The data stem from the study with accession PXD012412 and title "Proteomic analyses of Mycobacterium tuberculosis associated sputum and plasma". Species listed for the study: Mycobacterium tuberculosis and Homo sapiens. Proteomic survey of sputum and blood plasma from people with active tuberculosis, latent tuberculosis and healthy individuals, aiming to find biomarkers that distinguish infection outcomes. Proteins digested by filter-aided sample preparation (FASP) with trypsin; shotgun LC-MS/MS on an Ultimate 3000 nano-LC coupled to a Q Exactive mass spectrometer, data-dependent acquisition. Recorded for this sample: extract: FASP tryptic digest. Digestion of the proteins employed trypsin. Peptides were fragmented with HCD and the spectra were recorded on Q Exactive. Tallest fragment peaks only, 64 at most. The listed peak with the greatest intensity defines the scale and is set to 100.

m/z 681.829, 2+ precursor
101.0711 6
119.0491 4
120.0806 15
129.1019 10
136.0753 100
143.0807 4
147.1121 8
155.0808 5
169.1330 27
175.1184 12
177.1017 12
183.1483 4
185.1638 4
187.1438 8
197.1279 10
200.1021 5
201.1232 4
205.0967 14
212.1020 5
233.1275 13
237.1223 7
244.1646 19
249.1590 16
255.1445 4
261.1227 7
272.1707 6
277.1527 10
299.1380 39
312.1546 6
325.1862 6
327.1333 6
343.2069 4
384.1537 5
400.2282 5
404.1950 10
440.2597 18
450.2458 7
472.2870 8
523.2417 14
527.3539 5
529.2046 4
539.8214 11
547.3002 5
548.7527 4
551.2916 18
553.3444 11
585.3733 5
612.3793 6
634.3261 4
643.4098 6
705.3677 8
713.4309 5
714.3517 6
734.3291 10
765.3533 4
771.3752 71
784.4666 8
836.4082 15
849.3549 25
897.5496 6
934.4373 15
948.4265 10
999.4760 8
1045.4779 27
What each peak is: 147.1121 [y1], 244.1646 [y2], 404.1950 [y3], 734.3291 [y6], 849.3549 [y7], 948.4265 [y8], 1045.4779 [y9], 523.2417 [y9++], 205.0967 [b2], 129.1019 [y1-H2O], 177.1017 [a2], 312.1546 [internal-PVD], 529.2046 [internal-PVDGC[Carbamidomethyl]], 120.0806 [immonium F]
Putative peptide: GFIPVDGC[Carbamidomethyl]IC[Carbamidomethyl]PK, firm
Mods: carbamidomethylation on C8 and carbamidomethylation on C10
Chemical formula: C60H95N15O17S2
Monoisotopic mass: 1361.6472 Da
Intensity explained: 24%
Cleavages seen: 8 of 11
Source protein: Mucin-5AC (MUC5AC, P98088)
Protein's organism: Homo sapiens
Peptide ends: one end was not made by the enzyme
Order not shown by the fragments: G1-F2, G7-I9